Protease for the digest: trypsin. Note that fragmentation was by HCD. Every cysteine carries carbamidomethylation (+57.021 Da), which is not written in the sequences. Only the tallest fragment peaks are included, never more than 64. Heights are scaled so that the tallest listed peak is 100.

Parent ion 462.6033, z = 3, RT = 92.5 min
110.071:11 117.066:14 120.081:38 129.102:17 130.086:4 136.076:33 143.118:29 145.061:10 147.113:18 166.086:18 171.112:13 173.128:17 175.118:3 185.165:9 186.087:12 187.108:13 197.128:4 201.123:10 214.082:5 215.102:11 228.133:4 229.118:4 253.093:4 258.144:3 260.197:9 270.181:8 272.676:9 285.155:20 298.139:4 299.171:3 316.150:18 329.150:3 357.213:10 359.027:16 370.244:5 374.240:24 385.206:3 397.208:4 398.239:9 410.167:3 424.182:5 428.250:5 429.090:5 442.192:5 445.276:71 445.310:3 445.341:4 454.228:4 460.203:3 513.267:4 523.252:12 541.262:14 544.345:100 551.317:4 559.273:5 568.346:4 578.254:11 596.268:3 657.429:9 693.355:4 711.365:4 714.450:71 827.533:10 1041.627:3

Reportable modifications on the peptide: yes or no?
No.

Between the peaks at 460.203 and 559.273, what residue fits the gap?
They sit 99.070 apart, and that matches valine (V) (residue mass 99.068).

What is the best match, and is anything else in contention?
GSSIDVLGIVANLK (high)

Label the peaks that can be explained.
  117.066 a2
  129.102 y1-18
  130.086 y1-17
  143.118 internal LG-28
  145.061 b2
  147.113 y1
  171.112 internal LG
  173.128 internal SI-28
  186.087 internal AN
  187.108 internal DV-28
  201.123 internal SI
  214.082 b3-18
  215.102 internal DV
  228.133 internal NL
  229.118 internal ID
  260.197 y2
  270.181 internal VLG
  272.676 y5^2
  285.155 internal VAN
  298.139 internal SID-18
  299.171 internal ANL
  316.150 internal SID
  357.213 y3-17
  374.240 y3
  385.206 internal DVLG
  398.239 internal IVAN
  428.250 y4-17
  442.192 b5-18
  445.276 y4
  460.203 b5
  541.262 b6-18
  544.345 y5
  559.273 b6
  657.429 y6
  711.365 b8-18
  714.450 y7
  827.533 y8
  1041.627 y10

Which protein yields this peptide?
Beta/gamma crystallin domain-containing protein 1 (CRYBG1, Q9Y4K1), residues 1741 to 1754.

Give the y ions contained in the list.
y1, y2, y3, y4, y5, y6, y7, y8 and y10.

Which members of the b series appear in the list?
b2, b5 and b6.

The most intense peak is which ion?
At m/z 544.345 the ion is y5, which denotes the last 5 residues (VANLK), charge 1+.